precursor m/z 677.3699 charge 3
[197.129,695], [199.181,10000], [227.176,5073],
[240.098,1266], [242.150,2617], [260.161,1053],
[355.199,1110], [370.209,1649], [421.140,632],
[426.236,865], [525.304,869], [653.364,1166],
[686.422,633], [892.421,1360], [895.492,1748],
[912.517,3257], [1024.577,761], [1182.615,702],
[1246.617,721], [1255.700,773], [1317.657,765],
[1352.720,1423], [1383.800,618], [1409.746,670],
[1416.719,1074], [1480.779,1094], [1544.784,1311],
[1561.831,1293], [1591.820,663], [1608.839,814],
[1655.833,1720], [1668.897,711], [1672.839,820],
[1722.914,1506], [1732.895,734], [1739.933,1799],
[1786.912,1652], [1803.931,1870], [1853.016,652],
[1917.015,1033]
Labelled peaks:
260.161,y2
686.422,y6
912.517,y8
1255.700,y11
1383.800,y12
1732.895,y15
1803.931,y16
1917.015,y17
227.176,b2
242.150,y2-H2O
370.209,y3-H2O
895.492,y8-NH3
1668.897,y15-CH4SO
1739.933,y16-CH4SO
1786.912,y16-NH3
1853.016,y17-CH4SO
199.181,a2
355.199,int. KPE
421.140,int. ASM[+15.9949]D
426.236,int. PEKA
525.304,int. PEKAV
653.364,int. PEKAVQ
Rank 1: ILASM[+15.9949]DKTNKPEKAVQQL
Est. probability: 0.90
Mods: oxidation on M5
Chemical formula: C87H152N24O29S
Mass error: +0.0 ppm
Matched intensity: 68%
Bond coverage: 8 of 17
Organism: Caenorhabditis elegans
Measured neutral mass: 2029.088 Da

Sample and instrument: Material from Caenorhabditis elegans was analysed. Digest: chymotrypsin.